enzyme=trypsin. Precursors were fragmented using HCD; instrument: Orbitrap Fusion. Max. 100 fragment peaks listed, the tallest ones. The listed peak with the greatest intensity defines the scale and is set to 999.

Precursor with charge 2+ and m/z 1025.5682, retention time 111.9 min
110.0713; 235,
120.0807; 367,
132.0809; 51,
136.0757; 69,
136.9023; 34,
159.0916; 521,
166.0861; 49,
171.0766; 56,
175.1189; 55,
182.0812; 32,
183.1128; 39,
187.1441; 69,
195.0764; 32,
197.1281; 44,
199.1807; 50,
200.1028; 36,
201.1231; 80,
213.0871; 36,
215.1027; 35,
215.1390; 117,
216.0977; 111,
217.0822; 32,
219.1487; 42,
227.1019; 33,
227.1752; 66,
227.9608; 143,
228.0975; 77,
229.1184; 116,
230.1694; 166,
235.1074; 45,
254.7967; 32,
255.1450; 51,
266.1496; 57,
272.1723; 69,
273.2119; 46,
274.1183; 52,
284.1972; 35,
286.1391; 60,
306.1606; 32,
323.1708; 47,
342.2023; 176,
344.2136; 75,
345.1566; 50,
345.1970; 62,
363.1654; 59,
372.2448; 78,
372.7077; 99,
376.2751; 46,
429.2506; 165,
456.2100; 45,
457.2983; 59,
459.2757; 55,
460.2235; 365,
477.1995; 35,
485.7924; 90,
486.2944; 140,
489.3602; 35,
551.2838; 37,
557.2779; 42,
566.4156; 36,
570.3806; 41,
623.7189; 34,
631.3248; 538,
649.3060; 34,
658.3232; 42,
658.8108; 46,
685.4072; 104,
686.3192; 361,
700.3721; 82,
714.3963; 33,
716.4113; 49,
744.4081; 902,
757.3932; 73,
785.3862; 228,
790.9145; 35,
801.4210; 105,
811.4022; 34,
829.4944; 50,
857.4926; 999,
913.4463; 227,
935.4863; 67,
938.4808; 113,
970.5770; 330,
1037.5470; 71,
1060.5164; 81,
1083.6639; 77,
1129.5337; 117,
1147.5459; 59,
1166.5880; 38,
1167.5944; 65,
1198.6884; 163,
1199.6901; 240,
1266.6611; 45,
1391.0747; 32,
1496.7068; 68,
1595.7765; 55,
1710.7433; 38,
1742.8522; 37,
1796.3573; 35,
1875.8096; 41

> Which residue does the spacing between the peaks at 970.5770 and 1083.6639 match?
Peak-to-peak difference 113.0869; matches leucine or isoleucine (L/I), residue mass 113.0841.

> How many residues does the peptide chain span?
Residue count: 18.

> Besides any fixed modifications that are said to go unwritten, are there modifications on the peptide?
Yes, a TMT 6/10/11-plex tag on the N-terminus.

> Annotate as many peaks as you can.
- 166.0861: y1
- 372.2448: b2
- 459.2757: b3
- 631.3248: b5
- 744.4081: b6
- 857.4926: b7
- 970.5770: b8
- 1083.6639: b9
- 1198.6884: b10
- 363.1654: y3-H2O
- 273.2119: a1
- 716.4113: a6
- 829.4944: a7
- 216.0977: ASG internal
- 286.1391: GDL internal
- 342.2023: DLI internal
- 120.0807: Imm-F
- 230.1694: cleaved tag
- 1199.6901: b10 13C

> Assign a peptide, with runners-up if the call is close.
(tmt)-AASGDLIIIDLGSTLTNF
Certainty: 99%

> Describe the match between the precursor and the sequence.
The m/z calculates to 1025.5671, so the error is +1.1 ppm.

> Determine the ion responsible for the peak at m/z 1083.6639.
Peak m/z 1083.6639 -> b9: the first 9 residues (AASGDLIII), charge 1+.

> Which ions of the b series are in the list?
b2, b3, b5, b6, b7, b8, b9 and b10.

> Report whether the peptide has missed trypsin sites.
No missed cleavages.